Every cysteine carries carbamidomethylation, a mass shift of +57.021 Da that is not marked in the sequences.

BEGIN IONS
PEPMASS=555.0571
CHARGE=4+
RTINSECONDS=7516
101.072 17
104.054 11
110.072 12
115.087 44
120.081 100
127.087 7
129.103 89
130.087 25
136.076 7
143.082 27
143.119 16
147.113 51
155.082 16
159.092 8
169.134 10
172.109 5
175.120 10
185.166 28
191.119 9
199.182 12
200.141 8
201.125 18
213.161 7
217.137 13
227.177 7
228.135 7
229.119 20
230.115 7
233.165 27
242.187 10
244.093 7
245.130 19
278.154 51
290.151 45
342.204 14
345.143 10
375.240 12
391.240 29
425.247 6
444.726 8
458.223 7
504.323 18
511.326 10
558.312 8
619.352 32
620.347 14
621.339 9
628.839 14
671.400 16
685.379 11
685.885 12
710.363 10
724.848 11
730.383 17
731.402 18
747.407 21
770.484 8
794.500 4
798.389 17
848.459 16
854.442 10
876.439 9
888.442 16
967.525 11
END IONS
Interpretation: AAFIKAEKENPGLTQDIIMK - 0.99
PTMs: none
Molecular formula: C99H165N25O30S
Calculated monoisotopic mass: 2216.1875 Da
Precursor mass error: +5.3 ppm
Share of listed intensity explained: 71%
Bonds covered: 11 of 19
Source protein: Programmed cell death protein 10 (PDCD10, Q9BUL8)
Position in protein: 46-65
Peaks accounted for:
101.072,Q immonium
104.054,M immonium
115.087,a2
120.081,F immonium
127.087,int(PG-CO)
129.103,y1-H2O
130.087,y1-NH3
143.082,b2
147.113,y1
155.082,int(PG)
199.182,int(II-CO)
200.141,int(KA)
201.125,int(DI-CO)
217.137,int(IM-CO)
227.177,int(II)
229.119,int(DI)
230.115,int(TQ)
242.187,int(IK)
244.093,int(EN)
245.130,int(IM)
278.154,y2
290.151,b3
342.204,int(DII)
345.143,int(TQD)
391.240,y3
458.223,int(AEKE)
504.323,y4
558.312,y10++
619.352,y5
628.839,b12++
685.379,b13++
685.885,b13++ M+1
730.383,y6-NH3
747.407,y6
848.459,y7

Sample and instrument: Sample origin: Homo sapiens. The digestion used trypsin. Precursor fragmentation: HCD.